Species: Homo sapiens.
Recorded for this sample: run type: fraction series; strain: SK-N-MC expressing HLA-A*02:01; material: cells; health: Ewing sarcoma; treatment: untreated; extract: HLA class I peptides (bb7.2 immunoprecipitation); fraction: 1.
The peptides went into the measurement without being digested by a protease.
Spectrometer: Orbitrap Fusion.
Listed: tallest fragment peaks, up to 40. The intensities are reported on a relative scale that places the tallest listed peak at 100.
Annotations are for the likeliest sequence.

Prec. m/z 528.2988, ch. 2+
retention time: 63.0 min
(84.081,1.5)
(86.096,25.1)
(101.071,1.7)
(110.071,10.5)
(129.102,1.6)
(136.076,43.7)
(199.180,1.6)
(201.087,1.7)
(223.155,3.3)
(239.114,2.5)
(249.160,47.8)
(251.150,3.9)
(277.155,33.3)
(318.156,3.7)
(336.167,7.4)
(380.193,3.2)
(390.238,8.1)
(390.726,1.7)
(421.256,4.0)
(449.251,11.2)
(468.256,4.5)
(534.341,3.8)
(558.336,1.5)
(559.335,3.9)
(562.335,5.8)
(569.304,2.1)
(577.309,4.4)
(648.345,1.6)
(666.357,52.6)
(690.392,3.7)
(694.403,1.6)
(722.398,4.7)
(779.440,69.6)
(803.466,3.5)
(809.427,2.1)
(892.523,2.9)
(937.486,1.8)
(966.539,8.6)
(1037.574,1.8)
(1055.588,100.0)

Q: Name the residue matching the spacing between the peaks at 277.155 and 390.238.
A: The residue matching the gap of 113.083 is leucine or isoleucine (L/I), residue mass 113.084.

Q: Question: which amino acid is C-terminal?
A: A = alanine.

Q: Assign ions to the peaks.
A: 86.096: imm. L/I, 101.071: imm. Q, 110.071: imm. H, 136.076: imm. Y, 201.087: y2-NH3, 223.155: int. HI-CO, 239.114: int. TH, 249.160: a2, 251.150: int. HI, 277.155: b2, 318.156: int. PTH-H2O, 336.167: int. PTH, 390.238: b3, 449.251: int. LPTH, 468.256: y4, 569.304: y5, 577.309: int. PTHIQ, 648.345: y6-H2O, 666.357: y6, 779.440: y7, 892.523: y8, 966.539: b8, 1055.588: precursor

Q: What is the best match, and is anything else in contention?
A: YILPTHIQA, probability 99%

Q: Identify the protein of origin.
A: Carnitine O-palmitoyltransferase 1, liver isoform (CPT1A, P50416), residues 261 to 269.

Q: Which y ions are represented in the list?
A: y4, y5, y6, y7 and y8.

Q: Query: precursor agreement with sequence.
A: Since the calculated m/z is 528.2978, the error works out to +1.8 ppm.

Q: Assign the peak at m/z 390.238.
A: That peak, m/z 390.238, is b3: the first 3 residues (YIL), charge 1+.